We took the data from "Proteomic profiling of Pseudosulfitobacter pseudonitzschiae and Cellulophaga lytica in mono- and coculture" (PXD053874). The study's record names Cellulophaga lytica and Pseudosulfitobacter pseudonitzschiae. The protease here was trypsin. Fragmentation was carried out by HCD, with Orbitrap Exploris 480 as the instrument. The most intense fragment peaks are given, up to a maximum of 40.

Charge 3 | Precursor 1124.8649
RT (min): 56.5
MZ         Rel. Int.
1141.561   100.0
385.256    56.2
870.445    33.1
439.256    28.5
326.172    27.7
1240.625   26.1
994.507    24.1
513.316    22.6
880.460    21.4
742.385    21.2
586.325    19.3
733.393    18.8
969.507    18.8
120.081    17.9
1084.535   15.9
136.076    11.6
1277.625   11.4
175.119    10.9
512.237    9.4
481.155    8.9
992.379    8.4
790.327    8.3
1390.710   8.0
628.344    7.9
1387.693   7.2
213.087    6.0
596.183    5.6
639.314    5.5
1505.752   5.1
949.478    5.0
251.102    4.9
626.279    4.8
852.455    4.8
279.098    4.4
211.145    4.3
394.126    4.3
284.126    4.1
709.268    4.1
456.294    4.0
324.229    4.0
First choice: DPLIFFFNPDALDYDSDFVGDVQNDGAPIR
Estimated confidence: confident, 99%
Mods: none; Monoisotopic mass: 3371.5623 Da; Precursor mass error: +3.1 ppm; Source protein: TonB-dependent receptor plug (Celly_2491, F0RI27); Position in protein: 280-309; Stretches of unproven order: D1-P2, P9-A11, D13-D17, P28-I29
Fragment ions: 1141.561 = y11; 385.256 = y3; 870.445 = y8; 439.256 = b4; 326.172 = b3; 1240.625 = y12; 994.507 = b8; 513.316 = y5; 880.460 = b7; 742.385 = y7; 586.325 = b5; 733.393 = b6; 969.507 = y9; 120.081 = imm(F); 1084.535 = y10; 136.076 = imm(Y); 1277.625 = b11; 175.119 = y1; 512.237 = internal PDALD; 481.155 = internal DYDS; 1390.710 = b12; 628.344 = y6; 1387.693 = y13; 213.087 = b2; 251.102 = internal DY-CO; 279.098 = internal DY; 211.145 = internal PL; 394.126 = internal DYD; 284.126 = internal PDA; 456.294 = y4; 324.229 = internal PLI